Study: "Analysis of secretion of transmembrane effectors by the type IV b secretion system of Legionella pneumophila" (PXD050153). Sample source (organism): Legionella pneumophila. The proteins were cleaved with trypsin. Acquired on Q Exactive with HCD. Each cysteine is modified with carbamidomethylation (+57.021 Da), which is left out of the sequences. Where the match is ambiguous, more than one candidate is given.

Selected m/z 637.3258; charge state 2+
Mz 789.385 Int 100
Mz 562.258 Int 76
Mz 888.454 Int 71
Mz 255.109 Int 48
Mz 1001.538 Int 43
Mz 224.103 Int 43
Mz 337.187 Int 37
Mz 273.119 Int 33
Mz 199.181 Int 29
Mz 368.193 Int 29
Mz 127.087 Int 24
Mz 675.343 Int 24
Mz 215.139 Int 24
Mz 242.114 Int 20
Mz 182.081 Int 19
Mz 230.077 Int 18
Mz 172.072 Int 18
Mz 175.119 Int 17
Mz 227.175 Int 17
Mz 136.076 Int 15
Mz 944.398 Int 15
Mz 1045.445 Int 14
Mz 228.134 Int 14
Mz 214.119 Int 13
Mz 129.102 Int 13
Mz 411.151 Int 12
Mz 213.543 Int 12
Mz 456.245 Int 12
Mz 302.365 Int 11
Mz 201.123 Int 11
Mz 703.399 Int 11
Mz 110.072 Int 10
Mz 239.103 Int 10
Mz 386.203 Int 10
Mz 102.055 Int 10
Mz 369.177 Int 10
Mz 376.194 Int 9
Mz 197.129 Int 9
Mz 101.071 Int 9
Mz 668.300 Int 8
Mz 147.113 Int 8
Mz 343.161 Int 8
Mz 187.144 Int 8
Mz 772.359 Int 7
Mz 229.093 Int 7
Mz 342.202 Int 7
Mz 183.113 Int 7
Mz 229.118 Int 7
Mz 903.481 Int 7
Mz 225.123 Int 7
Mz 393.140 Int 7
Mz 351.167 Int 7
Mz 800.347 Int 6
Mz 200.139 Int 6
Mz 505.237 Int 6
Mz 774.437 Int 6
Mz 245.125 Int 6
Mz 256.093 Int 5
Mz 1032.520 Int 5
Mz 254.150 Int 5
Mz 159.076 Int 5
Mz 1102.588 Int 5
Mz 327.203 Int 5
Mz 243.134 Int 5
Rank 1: NGTLVNIGENSR - 0.90
PTMs: none
Share of listed intensity explained: 56%
Observed mass: 1272.637 Da
Ion assignments: y7 at 789.385 | y5 at 562.258 | y8 at 888.454 | b3-H2O at 255.109 | y9 at 1001.538 | b3 at 273.119 | b4-H2O at 368.193 | y6 at 675.343 | internal TL at 215.139 | b2 at 172.072 | y1 at 175.119 | internal NI at 228.134 | internal VN at 214.119 | b4 at 386.203 | E immonium at 102.055 | b4-NH3 at 369.177 | y3 at 376.194 | internal TL-H2O at 197.129 | internal TL-CO at 187.144 | y7-NH3 at 772.359 | internal NI-CO at 200.139 | y4 at 505.237 | a3 at 245.125 | b3-NH3 at 256.093 | internal GT at 159.076 | y10 at 1102.588 | internal LVN at 327.203